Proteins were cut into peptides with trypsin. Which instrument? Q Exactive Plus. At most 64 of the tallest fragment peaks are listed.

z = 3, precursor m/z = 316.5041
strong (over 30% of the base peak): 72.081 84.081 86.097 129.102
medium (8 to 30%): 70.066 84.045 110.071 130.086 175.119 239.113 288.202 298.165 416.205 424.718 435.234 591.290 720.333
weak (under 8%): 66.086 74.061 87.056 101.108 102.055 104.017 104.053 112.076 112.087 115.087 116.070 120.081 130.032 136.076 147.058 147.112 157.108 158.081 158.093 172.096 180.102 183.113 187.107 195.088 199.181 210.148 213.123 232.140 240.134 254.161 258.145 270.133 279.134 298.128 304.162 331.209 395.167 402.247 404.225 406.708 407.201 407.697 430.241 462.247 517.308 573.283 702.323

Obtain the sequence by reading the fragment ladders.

The precursor at m/z 316.5041 with charge 3+ has a neutral mass of 946.490 Da.

Starting from water plus a proton (19.018), the y series reads from the C-terminus:
y1 175.119: +156.101 = R
y2 288.202: +113.083 = L/I
y ion 462.247: +174.045 = possibly S + S
y ion 591.290: +129.043 = E
y ion 720.333: +129.043 = E
From the last y ion to the intact peptide (MH+): 227.16 = maybe K + V; order not shown

So far the sequence reads [gap 227.16]EE[gap 174.045]LR, with masses in place of the unread parts. Any L could be I.

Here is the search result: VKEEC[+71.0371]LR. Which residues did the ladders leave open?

Gap 227.16 -> VK (227.163)
Gap 174.045 -> C[+71.0371] (174.046)
Its calculated mass is 946.491 Da, and the precursor gives 946.490.

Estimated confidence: probable, 90%
Interpreted peaks:
mz,ion
72.08,imm(V)
84.05,imm(E-H2O)
84.08,imm(K-NH3)
86.10,imm(L/I)
101.11,imm(K)
102.06,imm(E)
112.09,imm(R-NH3)
157.11,y1-H2O
158.09,y1-NH3
175.12,y1
240.13,internal KE-H2O
258.15,internal KE
288.20,y2
416.21,y6-NH3++
424.72,y6++
462.25,y3
573.28,y4-H2O
591.29,y4
702.32,y5-H2O
720.33,y5